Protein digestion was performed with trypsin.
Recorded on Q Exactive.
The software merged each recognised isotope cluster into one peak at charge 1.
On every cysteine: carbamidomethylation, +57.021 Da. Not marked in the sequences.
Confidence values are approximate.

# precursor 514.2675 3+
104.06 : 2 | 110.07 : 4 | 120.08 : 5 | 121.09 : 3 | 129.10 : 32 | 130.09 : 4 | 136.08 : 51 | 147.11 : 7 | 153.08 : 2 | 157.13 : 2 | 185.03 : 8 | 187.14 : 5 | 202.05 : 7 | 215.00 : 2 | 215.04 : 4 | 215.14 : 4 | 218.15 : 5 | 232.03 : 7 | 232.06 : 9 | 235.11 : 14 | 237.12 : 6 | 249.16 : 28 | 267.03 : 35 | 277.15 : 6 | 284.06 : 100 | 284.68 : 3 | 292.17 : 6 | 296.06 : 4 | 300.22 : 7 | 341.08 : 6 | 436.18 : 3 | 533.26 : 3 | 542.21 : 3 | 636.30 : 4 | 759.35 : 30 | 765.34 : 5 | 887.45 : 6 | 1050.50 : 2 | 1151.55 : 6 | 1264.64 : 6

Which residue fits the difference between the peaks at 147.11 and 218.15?
The observed gap, 71.04, agrees with the residue mass of alanine (A), 71.04.

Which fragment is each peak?
129.10: y1-H2O
130.09: y1-NH3
136.08: imm Y
147.11: y1
218.15: y2
249.16: a2
277.15: b2
533.26: y5
542.21: PEEGE internal
759.35: y7
887.45: y8
1151.55: y10
1264.64: y11

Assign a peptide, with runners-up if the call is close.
{"YIITYKPEEGEAK": 0.99}

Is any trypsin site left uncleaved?
No site was missed.

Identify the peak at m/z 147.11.
m/z 147.11: y1, the last residue (K), charge 1+.

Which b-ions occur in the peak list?
b2.